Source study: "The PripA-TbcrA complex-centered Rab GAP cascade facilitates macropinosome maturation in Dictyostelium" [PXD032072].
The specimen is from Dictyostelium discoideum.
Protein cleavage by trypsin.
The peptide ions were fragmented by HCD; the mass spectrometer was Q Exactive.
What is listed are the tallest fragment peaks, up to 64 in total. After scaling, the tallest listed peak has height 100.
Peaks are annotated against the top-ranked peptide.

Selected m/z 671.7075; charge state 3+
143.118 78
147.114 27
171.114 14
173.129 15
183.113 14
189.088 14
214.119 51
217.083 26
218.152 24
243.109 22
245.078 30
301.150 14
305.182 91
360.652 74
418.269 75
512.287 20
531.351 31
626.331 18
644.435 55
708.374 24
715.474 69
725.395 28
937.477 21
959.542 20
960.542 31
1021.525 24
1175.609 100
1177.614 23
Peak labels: 143.118 a(2), 147.114 y(1), 171.114 b(2), 189.088 int. SE-CO, 214.119 int. NV, 217.083 int. SE, 218.152 y(2), 243.109 int. QN, 245.078 int. ED, 305.182 y(3), 418.269 y(4), 512.287 b(5), 531.351 y(5), 626.331 b(6), 644.435 y(6), 708.374 b(7)-NH3, 715.474 y(7), 725.395 b(7), 959.542 y(9), 1175.609 y(11)
Putative peptide: GIQNVNVLSEDEALLLSAK, confident, 99%
Modifications: none
Mass error: +10.8 ppm
Bond coverage: 13 of 18
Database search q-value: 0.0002
Species: Dictyostelium discoideum
Precursor neutral mass: 2012.101 Da
Order not shown by the fragments: G1-I2, Q3-V5, S9-E10, D11-E12